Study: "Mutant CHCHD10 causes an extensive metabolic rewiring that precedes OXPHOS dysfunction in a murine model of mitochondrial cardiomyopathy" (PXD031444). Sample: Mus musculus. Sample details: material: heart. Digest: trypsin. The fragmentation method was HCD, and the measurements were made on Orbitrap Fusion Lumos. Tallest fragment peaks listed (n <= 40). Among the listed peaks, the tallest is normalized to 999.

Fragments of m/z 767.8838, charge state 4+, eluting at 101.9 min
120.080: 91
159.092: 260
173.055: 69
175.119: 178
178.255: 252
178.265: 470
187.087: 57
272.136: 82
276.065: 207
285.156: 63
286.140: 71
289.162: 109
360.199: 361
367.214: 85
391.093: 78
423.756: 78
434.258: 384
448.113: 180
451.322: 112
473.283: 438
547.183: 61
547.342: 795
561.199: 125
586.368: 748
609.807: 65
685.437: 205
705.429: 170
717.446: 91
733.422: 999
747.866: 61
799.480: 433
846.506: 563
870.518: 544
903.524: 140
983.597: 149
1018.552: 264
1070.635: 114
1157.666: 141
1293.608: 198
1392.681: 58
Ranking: {"[TMTpro]-ELWLGDC[Carbamidomethyl]DVTNSGC[Carbamidomethyl]SSLANVLLANR": 0.99}
PTMs: a TMTpro tag on the N-terminus, carbamidomethylation on C7 and carbamidomethylation on C14
Precursor mass error: +1.1 ppm
Matched intensity: 84%
Bonds covered: 19 of 24
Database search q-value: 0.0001
From protein: Ribonuclease inhibitor (Rnh1, Q91VI7)
Labelled peaks:
y1: 175.12
y2: 289.16
y3: 360.20
y4: 473.28
y5: 586.37
y6: 685.44
y7: 799.48
y8: 870.52
y9: 983.60
y10: 1070.64
y11: 1157.67
b1: 434.26
b2: 547.34
b3: 733.42
b4: 846.51
b5: 903.52
b6: 1018.55
b8: 1293.61
b9: 1392.68
y2-NH3: 272.14
a3: 705.43
GD internal: 173.06
DC[Carbamidomethyl] internal: 276.07
ANV internal: 285.16
LGD internal: 286.14
DC[Carbamidomethyl]D internal: 391.09
GDC[Carbamidomethyl]D internal: 448.11
Imm-W: 159.09